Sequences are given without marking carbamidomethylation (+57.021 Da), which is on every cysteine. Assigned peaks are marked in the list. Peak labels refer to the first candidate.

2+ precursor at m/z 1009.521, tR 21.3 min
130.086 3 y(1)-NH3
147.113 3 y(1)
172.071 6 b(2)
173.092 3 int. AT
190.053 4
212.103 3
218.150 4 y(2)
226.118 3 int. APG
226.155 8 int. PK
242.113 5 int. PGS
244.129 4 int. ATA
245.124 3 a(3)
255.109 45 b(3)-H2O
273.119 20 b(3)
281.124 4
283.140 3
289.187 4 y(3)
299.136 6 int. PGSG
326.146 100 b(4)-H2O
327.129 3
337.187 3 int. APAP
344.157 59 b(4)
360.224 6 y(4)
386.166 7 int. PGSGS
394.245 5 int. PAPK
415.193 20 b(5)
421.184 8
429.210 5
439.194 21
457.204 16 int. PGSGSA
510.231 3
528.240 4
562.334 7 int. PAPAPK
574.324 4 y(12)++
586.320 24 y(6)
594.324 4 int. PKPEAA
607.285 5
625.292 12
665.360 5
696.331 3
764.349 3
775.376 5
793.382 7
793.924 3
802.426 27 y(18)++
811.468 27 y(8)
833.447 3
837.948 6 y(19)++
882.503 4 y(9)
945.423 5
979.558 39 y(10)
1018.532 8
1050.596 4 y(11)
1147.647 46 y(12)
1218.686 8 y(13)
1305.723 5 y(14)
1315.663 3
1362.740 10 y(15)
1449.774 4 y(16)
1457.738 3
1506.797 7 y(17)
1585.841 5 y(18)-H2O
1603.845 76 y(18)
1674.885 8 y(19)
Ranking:
  [+43.0058]-GATAAPGSGSAPAPAPKPEAAAK (confidence 0.99)
PTMs: carbamylation on the N-terminus
Molecular formula: C86H140N26O30
Calculated mass: 2017.0229 Da
Share of listed intensity explained: 84%
Bonds covered: 19 of 22
Precursor neutral mass: 2017.027 Da
Stretches of unproven order: G1-A2, P16-K17, P18-E19

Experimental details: Sampled organism(s): Homo sapiens. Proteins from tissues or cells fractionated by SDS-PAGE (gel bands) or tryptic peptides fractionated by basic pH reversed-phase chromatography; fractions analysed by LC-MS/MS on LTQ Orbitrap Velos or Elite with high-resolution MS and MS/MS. Recorded for this sample: clinical group: histologically normal; time: adult; material: CD4+ T cells; extract: basic reversed-phase peptide fractionation; method: basic reversed-phase fractionation, LTQ Orbitrap Elite; fraction: 12. enzyme=trypsin. Fragmentation was carried out by HCD.